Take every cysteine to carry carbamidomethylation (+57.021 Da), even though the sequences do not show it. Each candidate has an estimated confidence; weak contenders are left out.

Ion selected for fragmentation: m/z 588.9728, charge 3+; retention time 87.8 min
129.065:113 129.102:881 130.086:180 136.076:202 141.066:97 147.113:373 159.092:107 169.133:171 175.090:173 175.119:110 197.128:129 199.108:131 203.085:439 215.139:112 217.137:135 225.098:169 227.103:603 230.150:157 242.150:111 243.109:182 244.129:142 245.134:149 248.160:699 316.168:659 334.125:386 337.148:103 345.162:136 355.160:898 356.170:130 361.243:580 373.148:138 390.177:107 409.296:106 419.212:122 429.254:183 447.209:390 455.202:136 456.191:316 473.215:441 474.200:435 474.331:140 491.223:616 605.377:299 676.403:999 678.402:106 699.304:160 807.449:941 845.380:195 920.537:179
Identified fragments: 129.102 y1-H2O; 130.086 y1-NH3; 147.113 y1; 175.090 internal MA-CO; 197.128 internal LT-H2O; 199.108 internal TP; 203.085 internal MA; 215.139 internal LT; 217.137 internal IM-CO; 225.098 b2-H2O; 227.103 internal PE; 230.150 y2-H2O; 242.150 internal QI; 243.109 b2; 245.134 internal IM; 248.160 y2; 316.168 internal IMA; 334.125 internal MAM; 337.148 internal PEQ-H2O; 355.160 internal PEQ; 361.243 y3; 373.148 b3-NH3; 390.177 b3; 429.254 internal AMLL; 447.209 internal IMAM; 473.215 b4-H2O; 474.200 b4-NH3; 474.331 y4; 491.223 b4; 605.377 y5; 676.403 y6; 699.304 b6-H2O; 807.449 y7; 845.380 b7; 920.537 y8
Candidate sequences: {"QNFTPEQIMAMLLTK": "99%"}
Error: +0.9 ppm
Intensity explained: 86%
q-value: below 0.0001
Protein's organism: Dreissena polymorpha
Precursor neutral mass: 1763.897 Da
Residues whose order the peaks leave open: Q1-N2, P5-Q7

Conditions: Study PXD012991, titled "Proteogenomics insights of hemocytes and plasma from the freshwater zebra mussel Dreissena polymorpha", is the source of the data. The sample originates from Dreissena polymorpha. Proteogenomic study of zebra mussel hemolymph combining RNA-seq-derived protein databases with shotgun proteomics to discover immune proteins in hemocytes and plasma. Four hemolymph-derived protein samples were analysed. Digestion of the proteins employed trypsin. Measurements were performed with Q Exactive as the instrument.